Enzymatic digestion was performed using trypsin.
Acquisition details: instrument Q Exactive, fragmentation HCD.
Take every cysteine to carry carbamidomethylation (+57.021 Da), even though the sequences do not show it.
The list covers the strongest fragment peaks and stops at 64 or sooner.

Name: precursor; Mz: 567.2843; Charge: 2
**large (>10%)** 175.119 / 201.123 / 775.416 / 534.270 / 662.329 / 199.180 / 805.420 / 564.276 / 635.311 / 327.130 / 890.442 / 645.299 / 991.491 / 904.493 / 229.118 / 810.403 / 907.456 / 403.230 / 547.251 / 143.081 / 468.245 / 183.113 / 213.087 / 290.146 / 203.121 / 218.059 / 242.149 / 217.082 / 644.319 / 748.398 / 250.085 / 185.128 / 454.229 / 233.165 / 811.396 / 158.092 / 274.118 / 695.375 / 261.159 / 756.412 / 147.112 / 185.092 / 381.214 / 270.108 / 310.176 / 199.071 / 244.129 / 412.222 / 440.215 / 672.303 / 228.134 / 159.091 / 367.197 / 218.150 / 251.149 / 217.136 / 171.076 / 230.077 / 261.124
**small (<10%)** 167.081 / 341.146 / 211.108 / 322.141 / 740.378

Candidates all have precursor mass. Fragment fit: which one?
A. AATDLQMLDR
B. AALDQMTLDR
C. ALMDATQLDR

It is A, AATDLQMLDR.

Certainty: almost certain, 99%
Fragment annotation: y1 = 175.119 | y2 = 290.146 | y3 = 403.230 | y4 = 534.270 | y5 = 662.329 | y6 = 775.416 | y7 = 890.442 | y8 = 991.491 | b2 = 143.081 | b3 = 244.129 | y1-NH3 = 158.092 | y5-H2O = 644.319 | y5-NH3 = 645.299 | b4-H2O = 341.146 | b5-H2O = 454.229
Probably mixed in: EVVGLAPYER, charge 2, m/z 566.80; its peaks: b2 = 229.118 | y4 = 564.276 | y5 = 635.311 | y6 = 748.398 | y7 = 805.420 | y8 = 904.493